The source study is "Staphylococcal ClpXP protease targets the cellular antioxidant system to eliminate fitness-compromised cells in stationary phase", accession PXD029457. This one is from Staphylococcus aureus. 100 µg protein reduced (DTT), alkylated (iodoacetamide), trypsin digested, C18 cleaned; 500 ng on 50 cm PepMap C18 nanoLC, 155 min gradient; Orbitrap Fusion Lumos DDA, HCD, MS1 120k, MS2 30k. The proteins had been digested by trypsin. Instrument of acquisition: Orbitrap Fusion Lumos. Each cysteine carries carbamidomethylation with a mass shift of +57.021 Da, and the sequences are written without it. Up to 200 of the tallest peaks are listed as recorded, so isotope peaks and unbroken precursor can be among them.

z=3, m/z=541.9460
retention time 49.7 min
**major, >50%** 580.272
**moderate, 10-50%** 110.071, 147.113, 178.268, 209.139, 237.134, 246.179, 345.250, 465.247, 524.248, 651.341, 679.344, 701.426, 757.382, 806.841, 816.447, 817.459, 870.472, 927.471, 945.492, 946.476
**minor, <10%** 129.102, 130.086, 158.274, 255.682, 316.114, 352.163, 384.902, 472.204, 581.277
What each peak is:
mz,ion
110.07,imm(H)
129.10,y1-H2O
130.09,y1-NH3
147.11,y1
209.14,a2
237.13,b2
246.18,y2
345.25,y3
352.16,b3
465.25,b4
472.20,DNEL internal
580.27,b5
581.28,b5 isotope
679.34,b6
701.43,y6
816.45,y7
927.47,y8-H2O
945.49,y8
Top candidate: HVDIDVEDNELVVK
Estimated confidence: confident
Mods: none
Theoretical neutral mass: 1622.8152 Da
Precursor mass error: +0.6 ppm
Observed mass: 1622.816 Da
Order not fixed by the main ion series: H1-V2, N9-L11